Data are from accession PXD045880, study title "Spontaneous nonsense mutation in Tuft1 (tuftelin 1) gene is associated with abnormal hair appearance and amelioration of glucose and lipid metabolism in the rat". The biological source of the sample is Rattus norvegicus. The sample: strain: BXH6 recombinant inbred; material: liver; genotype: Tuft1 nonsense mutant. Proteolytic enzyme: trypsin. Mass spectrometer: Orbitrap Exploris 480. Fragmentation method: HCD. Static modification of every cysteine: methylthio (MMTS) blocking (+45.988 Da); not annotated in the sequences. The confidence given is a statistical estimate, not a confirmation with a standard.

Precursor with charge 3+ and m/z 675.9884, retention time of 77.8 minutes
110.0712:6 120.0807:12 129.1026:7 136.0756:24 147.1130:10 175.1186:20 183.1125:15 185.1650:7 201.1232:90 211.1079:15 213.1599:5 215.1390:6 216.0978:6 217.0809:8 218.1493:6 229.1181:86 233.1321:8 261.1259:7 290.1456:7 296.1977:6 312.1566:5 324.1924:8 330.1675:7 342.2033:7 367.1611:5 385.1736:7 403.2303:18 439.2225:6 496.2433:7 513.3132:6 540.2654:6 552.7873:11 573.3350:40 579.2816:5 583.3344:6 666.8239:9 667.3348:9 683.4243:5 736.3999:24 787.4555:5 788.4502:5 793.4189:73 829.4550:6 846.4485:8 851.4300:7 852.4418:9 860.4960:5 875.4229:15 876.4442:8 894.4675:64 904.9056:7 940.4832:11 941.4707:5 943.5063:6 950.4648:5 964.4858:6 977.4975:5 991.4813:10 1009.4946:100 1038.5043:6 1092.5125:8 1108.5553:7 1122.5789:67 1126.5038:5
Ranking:
#1 RQNIAYEYLCHLEEAK (90%)
Elemental formula: C88H136N24O27S2; Precursor mass error: -0.7 ppm; Source protein: IQ motif containing GTPase activating protein 2 (Iqgap2, A0A8I6AM38); Species: Rattus norvegicus; Precursor neutral mass: 2024.943 Da; Residues whose order the peaks leave open: R1-A5, Y6-E7, L9-E14
Annotation: 201.12 -> y2-NH3, 136.08 -> Imm-Y, 875.42 -> b7, 147.11 -> y1, 129.10 -> y1-H2O, 330.17 -> y3-NH3, 904.91 -> b14(2+), 218.15 -> y2, 110.07 -> Imm-H, 583.33 -> b5, 1038.50 -> b8
Probably mixed in: EVIDTGYGILDR, charge 2, m/z 675.85; its peaks: 175.12 -> y1, 229.12 -> b2, 290.15 -> y2, 342.20 -> b3, 403.23 -> y3, 573.34 -> y5, 736.40 -> y6, 793.42 -> y7, 894.47 -> y8, 1009.49 -> y9, 1122.58 -> y10